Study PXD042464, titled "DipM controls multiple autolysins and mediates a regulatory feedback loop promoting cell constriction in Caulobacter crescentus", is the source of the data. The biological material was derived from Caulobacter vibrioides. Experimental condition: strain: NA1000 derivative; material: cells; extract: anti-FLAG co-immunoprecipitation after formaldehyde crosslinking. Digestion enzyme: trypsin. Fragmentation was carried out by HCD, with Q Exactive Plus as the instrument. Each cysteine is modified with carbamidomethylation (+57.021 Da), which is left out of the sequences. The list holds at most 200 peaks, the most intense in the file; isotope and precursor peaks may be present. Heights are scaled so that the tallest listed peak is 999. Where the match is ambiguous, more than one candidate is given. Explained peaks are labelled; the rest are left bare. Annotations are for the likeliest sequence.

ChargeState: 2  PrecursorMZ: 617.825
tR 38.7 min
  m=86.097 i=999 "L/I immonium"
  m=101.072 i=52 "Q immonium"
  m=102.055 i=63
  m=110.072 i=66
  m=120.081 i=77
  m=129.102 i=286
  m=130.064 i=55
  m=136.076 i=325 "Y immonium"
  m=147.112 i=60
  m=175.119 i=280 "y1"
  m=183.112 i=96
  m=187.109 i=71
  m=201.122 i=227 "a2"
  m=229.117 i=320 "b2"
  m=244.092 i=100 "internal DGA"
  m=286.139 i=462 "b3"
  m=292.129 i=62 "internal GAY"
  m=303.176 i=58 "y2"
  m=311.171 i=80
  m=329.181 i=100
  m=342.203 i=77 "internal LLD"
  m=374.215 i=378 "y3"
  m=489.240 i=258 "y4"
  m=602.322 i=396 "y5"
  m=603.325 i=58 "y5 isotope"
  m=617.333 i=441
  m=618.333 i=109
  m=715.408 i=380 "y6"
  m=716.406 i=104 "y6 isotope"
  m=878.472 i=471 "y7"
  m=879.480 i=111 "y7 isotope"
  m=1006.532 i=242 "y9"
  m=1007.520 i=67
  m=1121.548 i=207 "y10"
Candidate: LDGAYLLDAQR
Match confidence: very high, 99%
Cleavages seen: 10 of 10; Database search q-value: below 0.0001